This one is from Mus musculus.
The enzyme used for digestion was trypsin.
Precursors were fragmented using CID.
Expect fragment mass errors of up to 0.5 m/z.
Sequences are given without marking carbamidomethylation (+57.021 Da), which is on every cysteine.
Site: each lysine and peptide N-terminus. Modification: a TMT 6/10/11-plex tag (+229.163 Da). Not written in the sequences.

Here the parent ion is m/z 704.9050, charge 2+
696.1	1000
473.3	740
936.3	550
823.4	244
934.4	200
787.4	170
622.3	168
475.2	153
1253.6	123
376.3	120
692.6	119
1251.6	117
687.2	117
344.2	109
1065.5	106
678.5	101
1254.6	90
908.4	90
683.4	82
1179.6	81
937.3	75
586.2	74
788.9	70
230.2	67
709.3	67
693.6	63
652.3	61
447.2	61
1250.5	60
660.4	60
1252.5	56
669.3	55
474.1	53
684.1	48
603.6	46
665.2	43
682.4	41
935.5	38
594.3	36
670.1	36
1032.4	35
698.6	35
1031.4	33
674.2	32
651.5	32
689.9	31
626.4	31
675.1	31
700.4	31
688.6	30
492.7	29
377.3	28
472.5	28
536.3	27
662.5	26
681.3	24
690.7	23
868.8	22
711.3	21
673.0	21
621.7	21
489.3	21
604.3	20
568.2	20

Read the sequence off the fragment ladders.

The precursor at m/z 704.9050 with charge 2+ has a neutral mass of 1407.795 Da.

The y ladder begins at 19.018 (water plus a proton) and is read from the C-terminus:
y1 376.3: +357.3 = K(+229.16)
y2 473.3: +97.0 = P
y3 586.2: +112.9 = L/I
y4 700.4: +114.2 = N
y5 787.4: +87.0 = S
y6 934.4: +147.0 = F
y7 1065.5: +131.1 = M
MH+ exceeds the last y ion by 343.3, corresponding to N with the terminal +229.16

Take a proton (1.007) as the start and read the b series from the N-terminus:
b1 344.2: +343.2 = N with the terminal +229.16
b2 475.2: +131.0 = M
b3 622.3: +147.1 = F
b4 709.3: +87.0 = S
b5 823.4: +114.1 = N
b6 936.3: +112.9 = L/I
Gap from the last b ion to MH+ - H2O: 454.5 = a gap that may be K(+229.16) + P (this step gives no order)

matched_peptide = NMFSNLPK; calculated_mass = 1407.795 Da. Telling L from I takes more than these masses.

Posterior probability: 0.99
Interpreted peaks: {"696.1": "precursor-H2O++", "473.3": "y2+", "936.3": "b6+", "823.4": "b5+", "934.4": "y6+", "787.4": "y5+", "622.3": "b3+", "475.2": "b2+", "376.3": "y1+", "344.2": "b1+", "1065.5": "y7+", "908.4": "a6+", "683.4": "y4-NH3+", "937.3": "b6+ 13C", "586.2": "y3+", "709.3": "b4+", "447.2": "a2+", "474.1": "y2+ 13C", "682.4": "y4-H2O+", "935.5": "y6+ 13C", "594.3": "a3+", "700.4": "y4+", "377.3": "y1+ 13C", "681.3": "a4+", "604.3": "b3-H2O+"}